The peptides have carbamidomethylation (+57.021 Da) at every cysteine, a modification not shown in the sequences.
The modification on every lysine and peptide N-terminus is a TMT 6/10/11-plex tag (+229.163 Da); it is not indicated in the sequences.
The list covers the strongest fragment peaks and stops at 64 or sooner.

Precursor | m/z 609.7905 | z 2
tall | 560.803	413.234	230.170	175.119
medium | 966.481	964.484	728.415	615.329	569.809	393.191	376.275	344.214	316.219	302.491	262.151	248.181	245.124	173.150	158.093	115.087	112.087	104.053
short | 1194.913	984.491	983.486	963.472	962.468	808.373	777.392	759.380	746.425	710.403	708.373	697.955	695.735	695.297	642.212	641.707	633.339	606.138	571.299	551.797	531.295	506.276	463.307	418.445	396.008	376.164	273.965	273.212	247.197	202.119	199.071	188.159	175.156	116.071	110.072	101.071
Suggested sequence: NS(ph)TTIMSR
How sure: 99%
Formula: C43[13C]4H85N13[15N]O19PS | Calculated mass: 1217.5678 Da | Intensity explained: 64% | Source protein: PABIR family member 2 (PABIR2, Q7Z309) | Protein positions: 49-56 | Organism: Homo sapiens | Precursor neutral mass: 1217.566 Da
Peak annotations: 230.170 is whole tag, 175.119 is y1, 560.803 is parent-H3PO4++, 413.234 is b2-H3PO4, 245.124 is y2-NH3, 158.093 is y1-NH3, 104.053 is immonium M, 344.214 is b1, 728.415 is b5-H3PO4, 112.087 is immonium R-NH3, 262.151 is y2, 615.329 is b4-H3PO4, 316.219 is a1, 393.191 is y3, 376.164 is y3-NH3, 506.276 is y4, 777.392 is y7-H3PO4, 708.373 is y6, 695.297 is b4-H2O

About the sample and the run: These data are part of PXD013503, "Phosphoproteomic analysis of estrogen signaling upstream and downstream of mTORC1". Sample source (organism): Homo sapiens. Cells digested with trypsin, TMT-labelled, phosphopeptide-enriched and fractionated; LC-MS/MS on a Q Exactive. Sample details: strain: MCF-7; material: cells; mixed conditions: estrogen; estrogen plus rapamycin. Instrument: Q Exactive.